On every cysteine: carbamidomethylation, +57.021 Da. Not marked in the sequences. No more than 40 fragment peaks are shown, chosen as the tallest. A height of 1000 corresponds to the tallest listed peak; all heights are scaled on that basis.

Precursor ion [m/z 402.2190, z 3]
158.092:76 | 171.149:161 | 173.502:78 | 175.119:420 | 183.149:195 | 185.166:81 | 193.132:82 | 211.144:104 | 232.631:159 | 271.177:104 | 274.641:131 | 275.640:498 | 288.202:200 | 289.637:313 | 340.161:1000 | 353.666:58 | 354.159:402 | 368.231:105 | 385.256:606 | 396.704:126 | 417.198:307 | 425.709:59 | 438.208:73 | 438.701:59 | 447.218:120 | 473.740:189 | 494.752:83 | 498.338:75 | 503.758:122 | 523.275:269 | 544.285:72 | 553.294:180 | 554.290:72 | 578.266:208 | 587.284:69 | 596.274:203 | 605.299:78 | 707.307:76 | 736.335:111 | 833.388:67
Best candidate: VVLPMELPIR, carrying a calcium ion in place of two protons (+37.947 Da) at an undetermined site 0.90
Measured neutral mass: 1203.635 Da
Ions assigned:
m/z 158.09: y1-NH3
m/z 171.15: a2
m/z 175.12: y1
m/z 193.13: y3 2+
m/z 271.18: y2-NH3
m/z 288.20: y2
m/z 368.23: y3-NH3
m/z 385.26: y3
m/z 438.21: y7-H2O 2+
m/z 438.70: y7-NH3 2+
m/z 447.22: y7 2+
m/z 494.75: y8-H2O 2+
m/z 498.34: y4
m/z 503.76: y8 2+
m/z 544.29: y9-H2O 2+
m/z 553.29: y9 2+
m/z 707.31: b6

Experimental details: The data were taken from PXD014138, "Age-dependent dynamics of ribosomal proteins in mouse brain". The sample under study is from Mus musculus. Sample conditions: strain: CD-1 IGS. Protein cleavage by trypsin. The spectra were recorded on Orbitrap Fusion.